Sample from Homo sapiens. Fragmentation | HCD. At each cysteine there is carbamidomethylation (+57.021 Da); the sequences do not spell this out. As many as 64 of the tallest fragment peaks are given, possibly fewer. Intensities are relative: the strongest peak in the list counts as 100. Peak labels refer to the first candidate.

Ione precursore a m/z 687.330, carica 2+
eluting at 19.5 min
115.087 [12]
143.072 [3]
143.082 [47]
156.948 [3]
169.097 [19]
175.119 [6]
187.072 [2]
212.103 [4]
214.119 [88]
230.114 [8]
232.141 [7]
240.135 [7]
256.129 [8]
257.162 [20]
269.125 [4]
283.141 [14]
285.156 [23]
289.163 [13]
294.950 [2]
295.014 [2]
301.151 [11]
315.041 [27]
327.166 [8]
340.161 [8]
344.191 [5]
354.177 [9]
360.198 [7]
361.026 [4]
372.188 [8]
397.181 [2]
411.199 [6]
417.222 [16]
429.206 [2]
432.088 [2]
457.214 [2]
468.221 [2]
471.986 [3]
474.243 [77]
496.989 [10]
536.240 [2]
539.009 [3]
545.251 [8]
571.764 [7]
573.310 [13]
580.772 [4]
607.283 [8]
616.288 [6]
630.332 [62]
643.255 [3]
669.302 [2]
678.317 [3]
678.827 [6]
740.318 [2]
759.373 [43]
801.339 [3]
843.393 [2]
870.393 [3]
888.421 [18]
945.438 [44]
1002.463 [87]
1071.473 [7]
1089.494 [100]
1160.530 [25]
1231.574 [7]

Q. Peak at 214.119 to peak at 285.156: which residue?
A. Gap of 71.037 observed, consistent with residue mass 71.037 for alanine (A).

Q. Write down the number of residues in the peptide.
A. It contains 17 residues.

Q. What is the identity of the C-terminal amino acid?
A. Arginine, symbol R.

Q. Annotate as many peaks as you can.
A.
  175.119 y1+ +R
  232.141 y2+ +G
  289.163 y3+ +G
  360.198 y4+ +A
  417.222 y5+ +G
  474.243 y6+ +G
  573.310 y7+ +V
  630.332 y8+ +G
  759.373 y9+ +E
  888.421 y10+ +E
  945.438 y11+ +G
  1002.463 y12+ +G
  1089.494 y13+ +S
  545.251 y13++
  1160.530 y14+ +A
  580.772 y14++
  1231.574 y15+ +A
  616.288 y15++
  143.082 b2+ +AA
  214.119 b3+ +A
  285.156 b4+ +A
  372.188 b5+ +S
  429.206 b6+ +G
  801.339 b10+
  457.214 y6-NH3+
  1071.473 y13-H2O+
  536.240 y13-H2O++
  571.764 y14-H2O++
  607.283 y15-H2O++
  354.177 b5-H2O+
  411.199 b6-H2O+
  468.221 b7-H2O+
  115.087 a2+
  257.162 a4+
  344.191 a5+
  678.317 prec-H2O++
  187.072 internal GE
  212.103 internal AAS-H2O
  230.114 internal AAS
  301.151 internal AAAS

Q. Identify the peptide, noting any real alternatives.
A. AAAASGGEEGVGGAGGR
Conf.: 0.90
Other candidates: -

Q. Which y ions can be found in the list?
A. y1, y2, y3, y4, y5, y6, y7, y8, y9, y10, y11, y12, y13, y14 and y15.